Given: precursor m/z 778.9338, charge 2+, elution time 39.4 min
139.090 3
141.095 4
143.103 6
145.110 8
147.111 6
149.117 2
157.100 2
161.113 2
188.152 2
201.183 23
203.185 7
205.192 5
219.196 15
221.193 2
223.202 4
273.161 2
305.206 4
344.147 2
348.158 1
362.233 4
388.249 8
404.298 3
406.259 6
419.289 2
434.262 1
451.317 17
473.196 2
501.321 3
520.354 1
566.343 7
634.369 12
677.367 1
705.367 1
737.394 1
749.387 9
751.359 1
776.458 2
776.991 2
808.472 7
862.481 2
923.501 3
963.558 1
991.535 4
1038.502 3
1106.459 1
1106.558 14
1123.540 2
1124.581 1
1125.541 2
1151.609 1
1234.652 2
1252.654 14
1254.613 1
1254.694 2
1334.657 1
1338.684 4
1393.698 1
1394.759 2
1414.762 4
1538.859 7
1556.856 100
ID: [iTRAQ8plex]-TIDDLEDK[iTRAQ8plex] (99%)
Modified residues: an iTRAQ 8-plex tag on the N-terminus and an iTRAQ 8-plex tag on K8
Formula: C53[13C]14H113N15[15N]2O24
Theoretical neutral mass: 1555.8555 Da
Intensity explained: 51%
Bond coverage: 6 of 7
Protein's organism: Homo sapiens
Precursor neutral mass: 1555.853 Da
What each peak is: 344.147: int. IDD | 406.259: b(1) | 451.317: y(1) | 566.343: y(2) | 634.369: b(3) | 677.367: y(3)-H2O | 749.387: b(4) | 808.472: y(4) | 862.481: b(5) | 923.501: y(5) | 991.535: b(6) | 1106.558: b(7) | 1151.609: y(7) | 1556.856: prec

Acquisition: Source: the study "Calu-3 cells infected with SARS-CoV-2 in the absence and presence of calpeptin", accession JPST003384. The sample derives from Homo sapiens. Recorded for this sample: strain: Calu-3; material: cells. Enzyme: trypsin. MS instrument: TripleTOF 5600.